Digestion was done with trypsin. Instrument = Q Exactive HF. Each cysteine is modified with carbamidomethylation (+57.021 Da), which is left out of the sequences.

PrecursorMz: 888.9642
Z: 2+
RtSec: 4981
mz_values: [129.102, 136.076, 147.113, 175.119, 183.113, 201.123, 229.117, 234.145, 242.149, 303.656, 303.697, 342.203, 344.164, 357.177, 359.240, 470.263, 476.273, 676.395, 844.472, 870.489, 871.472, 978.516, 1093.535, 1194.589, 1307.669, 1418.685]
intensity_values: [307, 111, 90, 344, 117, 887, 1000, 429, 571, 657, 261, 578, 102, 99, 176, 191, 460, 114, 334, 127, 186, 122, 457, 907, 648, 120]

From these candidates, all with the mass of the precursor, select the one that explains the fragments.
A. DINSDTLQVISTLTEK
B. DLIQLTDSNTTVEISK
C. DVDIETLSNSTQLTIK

B, i.e. DLIQLTDSNTTVEISK. Matching b and y ions: 2 for A, 11 for B and 1 for C.

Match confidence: 0.99
Fragment matches:
b2: 229.117
y11: 1194.589
a2: 201.123
y12: 1307.669
b3: 342.203
internal-IQ: 242.149
y4: 476.273
y10: 1093.535
y2: 234.145
y1-H2O: 129.102
b4: 470.263
y9: 978.516
y13-NH3: 1418.685
y6: 676.395
y1: 147.113